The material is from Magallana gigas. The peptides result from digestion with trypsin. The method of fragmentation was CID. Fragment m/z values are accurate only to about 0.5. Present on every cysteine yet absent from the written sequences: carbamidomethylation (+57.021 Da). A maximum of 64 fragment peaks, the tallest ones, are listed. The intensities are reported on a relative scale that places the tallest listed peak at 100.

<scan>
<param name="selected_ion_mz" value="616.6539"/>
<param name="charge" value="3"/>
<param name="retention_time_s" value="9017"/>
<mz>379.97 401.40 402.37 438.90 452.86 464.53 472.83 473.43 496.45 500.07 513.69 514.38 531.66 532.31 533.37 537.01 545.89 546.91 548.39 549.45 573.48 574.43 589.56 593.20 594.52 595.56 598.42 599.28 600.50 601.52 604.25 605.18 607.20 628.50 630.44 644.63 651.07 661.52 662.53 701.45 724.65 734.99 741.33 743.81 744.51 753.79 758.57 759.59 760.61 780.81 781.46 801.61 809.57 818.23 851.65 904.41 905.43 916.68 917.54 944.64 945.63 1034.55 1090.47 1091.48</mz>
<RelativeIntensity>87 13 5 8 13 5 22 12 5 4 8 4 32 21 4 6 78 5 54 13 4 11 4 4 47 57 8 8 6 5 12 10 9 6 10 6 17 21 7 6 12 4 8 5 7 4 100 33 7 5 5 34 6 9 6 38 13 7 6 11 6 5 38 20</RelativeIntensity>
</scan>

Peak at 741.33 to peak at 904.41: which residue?
The match is tyrosine (Y): gap 163.08, residue mass 163.06.

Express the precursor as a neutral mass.
A neutral mass of 1846.940 Da follows from (m/z − 1.00728) × 3.

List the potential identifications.
M[Oxidation]VDEHLYWPLFLIR
Estimated confidence: high
Other contenders: nothing close

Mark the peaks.
379.97 -> y6^2, 401.40 -> y3, 402.37 -> y3 13C, 452.86 -> b7^2, 472.83 -> y7^2, 545.89 -> b8^2, 548.39 -> y4, 549.45 -> y4 13C, 594.52 -> b9^2, 651.07 -> b10^2, 661.52 -> y5, 662.53 -> y5 13C, 724.65 -> b11^2, 741.33 -> b6, 758.57 -> y6, 759.59 -> y6 13C, 801.61 -> y12^2, 904.41 -> b7, 905.43 -> b7 13C, 944.64 -> y7, 945.63 -> y7 13C, 1090.47 -> b8, 1091.48 -> b8 13C

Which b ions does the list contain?
b6, b7, b8, b9, b10 and b11.